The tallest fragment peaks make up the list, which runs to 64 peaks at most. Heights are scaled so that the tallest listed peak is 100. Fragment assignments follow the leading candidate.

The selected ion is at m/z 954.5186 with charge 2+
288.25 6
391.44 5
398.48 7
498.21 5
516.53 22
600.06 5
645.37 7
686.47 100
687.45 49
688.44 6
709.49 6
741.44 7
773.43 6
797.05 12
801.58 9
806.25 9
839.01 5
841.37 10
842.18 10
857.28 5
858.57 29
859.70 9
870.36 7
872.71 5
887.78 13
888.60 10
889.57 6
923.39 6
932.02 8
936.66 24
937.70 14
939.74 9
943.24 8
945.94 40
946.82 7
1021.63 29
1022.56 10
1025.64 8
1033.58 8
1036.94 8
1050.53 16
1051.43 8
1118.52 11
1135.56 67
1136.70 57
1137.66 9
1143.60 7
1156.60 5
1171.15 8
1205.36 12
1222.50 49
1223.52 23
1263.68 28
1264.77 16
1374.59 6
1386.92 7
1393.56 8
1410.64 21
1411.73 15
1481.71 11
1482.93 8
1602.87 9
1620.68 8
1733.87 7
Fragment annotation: 288.25 = y2 | 498.21 = b5 | 516.53 = y4 | 645.37 = b6 | 686.47 = y6 | 687.45 = y6 M+1 | 741.44 = y13++ | 773.43 = b7 | 797.05 = y14-H2O++ | 801.58 = y7 | 806.25 = y14++ | 841.37 = y8-NH3 or y15++ | 858.57 = y8 | 859.70 = y8 M+1 | 870.36 = b8-NH3 | 945.94 = p-H2O++ | 1021.63 = y9 | 1022.56 = y9 M+1 | 1033.58 = b9-NH3 | 1050.53 = b9 | 1051.43 = b9 M+1 | 1118.52 = y10-NH3 | 1135.56 = y10 | 1136.70 = y10 M+1 | 1222.50 = b11 | 1223.52 = b11 M+1 | 1263.68 = y11 | 1264.77 = y11 M+1 | 1374.59 = b13-H2O | 1410.64 = y12 | 1411.73 = y12 M+1 | 1481.71 = y13 | 1602.87 = b15-H2O | 1620.68 = b15 | 1733.87 = b16
Peptide: LIAEAFKNYGDGIVELR [99%]
Modified residues: none; Formula: C87H138N22O26; Monoisotopic mass: 1907.0153 Da; Precursor error: +3.9 ppm; Bonds covered: 12 of 16; Order taken from the database: L1-A3, G12-I13, V14-E15

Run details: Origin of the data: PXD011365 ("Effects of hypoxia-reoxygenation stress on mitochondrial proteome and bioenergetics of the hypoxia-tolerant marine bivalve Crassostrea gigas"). Material from Magallana gigas was analysed. Conditions of this sample: material: gill mitochondria. The peptides come from proteins digested with trypsin. Which fragmentation method? CID. Low-resolution MS/MS; allow 0.5 m/z on fragment masses.